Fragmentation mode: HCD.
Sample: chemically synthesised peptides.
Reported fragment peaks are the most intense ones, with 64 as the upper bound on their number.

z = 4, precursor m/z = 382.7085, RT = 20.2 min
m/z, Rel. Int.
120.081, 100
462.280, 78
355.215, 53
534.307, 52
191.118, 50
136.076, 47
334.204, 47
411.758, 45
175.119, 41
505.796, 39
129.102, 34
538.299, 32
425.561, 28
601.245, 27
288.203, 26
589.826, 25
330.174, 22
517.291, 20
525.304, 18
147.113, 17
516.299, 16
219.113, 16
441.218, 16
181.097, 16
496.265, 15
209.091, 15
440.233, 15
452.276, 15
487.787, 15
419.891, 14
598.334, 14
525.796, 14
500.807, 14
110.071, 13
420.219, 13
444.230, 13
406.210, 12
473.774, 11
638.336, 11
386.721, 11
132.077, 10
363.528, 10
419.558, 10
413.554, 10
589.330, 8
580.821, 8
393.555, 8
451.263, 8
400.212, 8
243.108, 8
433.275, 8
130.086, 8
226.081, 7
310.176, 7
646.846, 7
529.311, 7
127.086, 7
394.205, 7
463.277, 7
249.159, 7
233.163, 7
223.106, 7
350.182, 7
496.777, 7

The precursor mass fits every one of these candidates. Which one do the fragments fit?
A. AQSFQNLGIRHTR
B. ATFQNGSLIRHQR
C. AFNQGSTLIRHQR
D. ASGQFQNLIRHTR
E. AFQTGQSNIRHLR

The answer is C.

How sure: 99%
Fragment matches: imm H = 110.071; imm F = 120.081; y1 = 175.119; a2 = 191.118; b2 = 219.113; internal NQ = 243.108; y5^2 = 355.215; y6^2 = 411.758; y3 = 440.233; y7^2 = 462.280; y8^2 = 505.796; y9-18^2 = 525.304; y9-17^2 = 525.796; y9^2 = 534.307; y10-18^2 = 589.330; y10-17^2 = 589.826; y10^2 = 598.334; y11-17^2 = 646.846